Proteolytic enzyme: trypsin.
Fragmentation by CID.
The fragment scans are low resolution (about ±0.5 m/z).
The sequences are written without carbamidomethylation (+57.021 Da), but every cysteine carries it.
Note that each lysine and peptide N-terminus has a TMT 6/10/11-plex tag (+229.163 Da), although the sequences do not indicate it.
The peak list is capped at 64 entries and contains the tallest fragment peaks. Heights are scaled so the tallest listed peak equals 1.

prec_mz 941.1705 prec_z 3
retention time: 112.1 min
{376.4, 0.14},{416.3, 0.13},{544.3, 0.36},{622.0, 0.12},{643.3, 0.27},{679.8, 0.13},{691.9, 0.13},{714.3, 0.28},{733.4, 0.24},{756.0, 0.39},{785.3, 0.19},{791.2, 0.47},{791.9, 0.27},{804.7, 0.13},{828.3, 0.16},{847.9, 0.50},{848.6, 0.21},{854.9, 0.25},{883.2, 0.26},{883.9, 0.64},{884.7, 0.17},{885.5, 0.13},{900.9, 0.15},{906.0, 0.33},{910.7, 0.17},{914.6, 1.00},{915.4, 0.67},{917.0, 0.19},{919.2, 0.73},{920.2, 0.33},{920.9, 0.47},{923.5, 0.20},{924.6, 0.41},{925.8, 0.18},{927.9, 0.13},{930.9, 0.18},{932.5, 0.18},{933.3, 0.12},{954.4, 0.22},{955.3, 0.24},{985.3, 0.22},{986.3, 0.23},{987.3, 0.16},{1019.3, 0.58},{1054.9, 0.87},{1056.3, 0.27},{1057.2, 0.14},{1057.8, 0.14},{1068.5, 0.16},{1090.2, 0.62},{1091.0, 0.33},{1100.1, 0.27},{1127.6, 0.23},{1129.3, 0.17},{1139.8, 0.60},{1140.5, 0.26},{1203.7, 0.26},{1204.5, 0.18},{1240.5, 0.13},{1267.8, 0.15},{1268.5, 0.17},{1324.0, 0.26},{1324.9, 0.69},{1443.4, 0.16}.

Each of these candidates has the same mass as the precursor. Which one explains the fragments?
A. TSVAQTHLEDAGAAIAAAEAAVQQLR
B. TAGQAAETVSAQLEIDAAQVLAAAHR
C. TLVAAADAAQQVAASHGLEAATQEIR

Final answer: A, TSVAQTHLEDAGAAIAAAEAAVQQLR. How many b and y ions match? 24 for A, 2 for B and 6 for C.

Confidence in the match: 99%
Explained peaks: 416.3 (y3); 544.3 (y4); 643.3 (y5); 714.3 (y6); 785.3 (y7); 914.6 (y8); 985.3 (y9); 1056.3 (y10); 1127.6 (y11); 1240.5 (y12); 791.2 (b14++); 847.9 (b15++); 883.9 (b16++); 919.2 (b17++); 1019.3 (b19++); 1054.9 (b20++); 1090.2 (b21++); 1139.8 (b22++); 1203.7 (b23++); 1267.8 (b24++); 1324.0 (b25++); 691.9 (y14++ or b11++); 756.0 (y16++ or b13++); 954.4 (b7 or b18++); 915.4 (y8 iso1); 1057.2 (y10 iso1)